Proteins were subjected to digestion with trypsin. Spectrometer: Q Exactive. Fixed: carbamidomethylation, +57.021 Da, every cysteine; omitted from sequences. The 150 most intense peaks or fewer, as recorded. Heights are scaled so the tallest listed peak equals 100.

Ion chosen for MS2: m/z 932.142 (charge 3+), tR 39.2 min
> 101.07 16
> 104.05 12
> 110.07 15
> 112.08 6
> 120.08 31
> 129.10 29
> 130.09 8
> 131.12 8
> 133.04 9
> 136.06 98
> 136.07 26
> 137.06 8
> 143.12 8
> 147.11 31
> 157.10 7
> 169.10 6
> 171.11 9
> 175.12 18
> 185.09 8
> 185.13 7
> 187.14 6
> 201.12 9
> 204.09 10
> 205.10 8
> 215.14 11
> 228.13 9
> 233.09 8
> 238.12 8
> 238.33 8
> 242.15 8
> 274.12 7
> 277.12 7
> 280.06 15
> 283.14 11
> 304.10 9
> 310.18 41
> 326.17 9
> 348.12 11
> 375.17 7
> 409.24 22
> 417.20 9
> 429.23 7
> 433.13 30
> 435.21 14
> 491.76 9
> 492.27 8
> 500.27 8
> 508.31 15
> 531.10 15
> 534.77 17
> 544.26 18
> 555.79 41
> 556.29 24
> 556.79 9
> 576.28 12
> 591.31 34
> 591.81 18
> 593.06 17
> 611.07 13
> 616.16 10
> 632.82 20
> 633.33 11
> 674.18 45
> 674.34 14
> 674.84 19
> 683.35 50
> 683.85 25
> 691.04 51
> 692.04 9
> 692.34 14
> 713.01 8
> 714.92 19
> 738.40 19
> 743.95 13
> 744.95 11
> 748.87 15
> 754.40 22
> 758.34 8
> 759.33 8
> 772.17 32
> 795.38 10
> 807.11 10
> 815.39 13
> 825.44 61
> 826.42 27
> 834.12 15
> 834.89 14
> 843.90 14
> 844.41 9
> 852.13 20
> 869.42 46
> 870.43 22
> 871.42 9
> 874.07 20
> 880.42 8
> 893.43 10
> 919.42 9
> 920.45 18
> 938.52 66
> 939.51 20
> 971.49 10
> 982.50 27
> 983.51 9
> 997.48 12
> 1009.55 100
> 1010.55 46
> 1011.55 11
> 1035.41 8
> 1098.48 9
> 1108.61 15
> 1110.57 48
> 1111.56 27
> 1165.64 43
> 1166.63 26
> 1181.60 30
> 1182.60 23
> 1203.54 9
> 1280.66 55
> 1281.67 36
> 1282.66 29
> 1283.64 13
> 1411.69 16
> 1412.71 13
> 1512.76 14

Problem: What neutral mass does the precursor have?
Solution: The calculation (m/z − 1.00728) × 3 returns 2793.404 Da.

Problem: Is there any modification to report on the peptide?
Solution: None.

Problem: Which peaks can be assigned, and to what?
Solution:
147.11: y1 +K
310.18: y2 +Y
409.24: y3 +V
508.31: y4 +V
738.40: y6 +TE
825.44: y7 +S
938.52: y8 +L
1009.55: y9 +A
1108.61: y10 +V
1165.64: y11 +G
1280.66: y12 +D
1411.69: y13 +M
1512.76: y14 +T
274.12: b2 +IC
544.26: b4 +NR
754.40: b6 +PI
869.42: b7 +D
435.21: b7++
982.50: b8 +I
491.76: b8++
1110.57: b9 +Q
555.79: b9++
1181.60: b10 +A
591.31: b10++
1282.66: b11 +T
692.34: b12++ +T
815.39: b14++ +MD
843.90: b15++ +G
893.43: b16++ +V
129.10: y1-H2O
130.09: y1-NH3
632.82: b11-H2O++
683.35: b12-H2O++
748.87: b13-H2O++
834.89: b15-H2O++
143.12: internal-VA-CO
157.10: internal-GV
171.11: internal-VA
185.13: internal-AL
201.12: internal-LS
228.13: internal-GVA
233.09: internal-TM
242.15: internal-IQ
304.10: internal-MDG
326.17: internal-PID
348.12: internal-TMD
417.20: internal-STEV
429.23: internal-TEVV
101.07: imm. Q
104.05: imm. M
133.04: imm. C(cam)
136.07: imm. Y
492.27: b8++ isotope
556.29: b9++ isotope
556.79: b9++ 2nd isotope
591.81: b10++ isotope
633.33: b11-H2O++ isotope
683.85: b12-H2O++ isotope
870.43: b7 isotope
939.51: y8 isotope
983.51: b8 isotope
1010.55: y9 isotope
1011.55: y9 2nd isotope
1182.60: b10 isotope
1281.67: y12 isotope

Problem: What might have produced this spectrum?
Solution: ICNRPIDIQATTMDGVALSTEVVYK (confident)

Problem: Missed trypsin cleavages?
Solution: No, none.

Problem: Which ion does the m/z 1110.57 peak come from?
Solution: It is b9 at m/z 1110.57: the first 9 residues (ICNRPIDIQ), charge 1+.

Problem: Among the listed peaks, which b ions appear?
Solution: b2, b4, b6, b7, b8, b9, b10, b11, b12, b14, b15 and b16.